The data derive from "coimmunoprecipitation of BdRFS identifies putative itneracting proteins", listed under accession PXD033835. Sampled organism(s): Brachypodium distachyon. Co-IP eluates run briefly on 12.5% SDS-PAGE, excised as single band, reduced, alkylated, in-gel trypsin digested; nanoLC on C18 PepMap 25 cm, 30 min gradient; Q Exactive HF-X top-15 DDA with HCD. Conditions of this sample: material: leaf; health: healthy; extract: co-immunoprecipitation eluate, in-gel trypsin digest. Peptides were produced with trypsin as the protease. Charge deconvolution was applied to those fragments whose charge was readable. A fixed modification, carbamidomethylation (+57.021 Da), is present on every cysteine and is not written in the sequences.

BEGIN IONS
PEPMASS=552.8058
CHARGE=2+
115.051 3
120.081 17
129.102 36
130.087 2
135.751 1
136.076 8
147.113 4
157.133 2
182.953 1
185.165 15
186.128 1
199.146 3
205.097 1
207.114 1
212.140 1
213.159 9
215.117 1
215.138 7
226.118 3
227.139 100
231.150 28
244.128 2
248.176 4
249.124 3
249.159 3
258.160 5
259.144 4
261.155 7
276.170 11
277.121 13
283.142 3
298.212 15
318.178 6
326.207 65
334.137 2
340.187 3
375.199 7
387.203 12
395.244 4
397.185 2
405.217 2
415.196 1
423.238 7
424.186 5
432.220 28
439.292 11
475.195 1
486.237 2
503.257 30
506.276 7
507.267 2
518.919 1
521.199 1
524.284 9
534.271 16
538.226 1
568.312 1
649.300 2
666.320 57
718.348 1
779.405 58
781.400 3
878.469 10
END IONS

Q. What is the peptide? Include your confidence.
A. [Acetyl]-ALVLYAGGGNK
Match confidence: 0.99
Competing matches: none close

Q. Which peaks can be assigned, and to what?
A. y1 +K (147.113); y2 +N (261.155); y3 +G (318.178); y4 +G (375.199); y5 +G (432.220); y6 +A (503.257); y7 +Y (666.320); y8 +L (779.405); y9 +V (878.469); b2 +[Acetyl]-AL (227.139); b3 +V (326.207); b4 +L (439.292); y1-H2O (129.102); y1-NH3 (130.087); y2-NH3 (244.128); y5-NH3 (415.196); y7-NH3 (649.300); a2 (199.146); a3 (298.212); internal-GG (115.051); internal-LV-CO (185.165); internal-LV (213.159); imm. Y (136.076)

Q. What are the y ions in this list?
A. y1, y2, y3, y4, y5, y6, y7, y8 and y9.